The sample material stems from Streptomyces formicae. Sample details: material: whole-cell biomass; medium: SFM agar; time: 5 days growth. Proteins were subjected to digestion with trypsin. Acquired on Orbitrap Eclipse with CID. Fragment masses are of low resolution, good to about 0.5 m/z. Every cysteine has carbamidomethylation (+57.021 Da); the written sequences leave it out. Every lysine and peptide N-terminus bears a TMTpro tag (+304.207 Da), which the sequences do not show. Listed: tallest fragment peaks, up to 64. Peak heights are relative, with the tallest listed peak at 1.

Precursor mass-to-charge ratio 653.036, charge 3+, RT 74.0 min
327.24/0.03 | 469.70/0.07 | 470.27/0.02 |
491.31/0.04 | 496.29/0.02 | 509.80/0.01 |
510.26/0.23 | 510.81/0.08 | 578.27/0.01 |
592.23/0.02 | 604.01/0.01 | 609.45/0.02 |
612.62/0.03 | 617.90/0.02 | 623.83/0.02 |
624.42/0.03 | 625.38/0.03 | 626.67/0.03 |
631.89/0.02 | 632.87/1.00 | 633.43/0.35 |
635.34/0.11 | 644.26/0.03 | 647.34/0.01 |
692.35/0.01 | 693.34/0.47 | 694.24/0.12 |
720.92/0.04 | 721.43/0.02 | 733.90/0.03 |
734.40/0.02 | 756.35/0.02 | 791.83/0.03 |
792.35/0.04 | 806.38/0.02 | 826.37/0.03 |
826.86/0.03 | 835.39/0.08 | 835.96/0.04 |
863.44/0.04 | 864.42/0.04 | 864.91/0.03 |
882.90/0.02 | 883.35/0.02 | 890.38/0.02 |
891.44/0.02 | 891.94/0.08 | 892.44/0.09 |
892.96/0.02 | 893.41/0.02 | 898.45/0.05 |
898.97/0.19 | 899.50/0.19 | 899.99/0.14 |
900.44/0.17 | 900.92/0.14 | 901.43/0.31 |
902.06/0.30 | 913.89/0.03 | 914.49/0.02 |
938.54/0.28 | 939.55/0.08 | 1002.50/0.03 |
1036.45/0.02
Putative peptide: WSDLGRPPLNAASLR - near certain
Modifications: only the fixed ones; Formula: C81[13C]7H142N24[15N]2O24; Theoretical neutral mass: 1956.0866 Da; Backbone bonds with an ion: 7 of 14; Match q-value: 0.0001; Species: Streptomyces formicae; Precursor neutral mass: 1956.086 Da
Fragment ions: 632.87 y12²⁺ | 693.34 b3 | 938.54 y9 | 510.26 b6²⁺ | 694.24 b3 13C | 892.44 b14²⁺ | 939.55 y9 13C | 469.70 y9²⁺ | 863.44 b5 | 491.31 b1 | 720.92 b10²⁺ | 733.90 y14²⁺ | 1002.50 b6-NH3 | 806.38 b4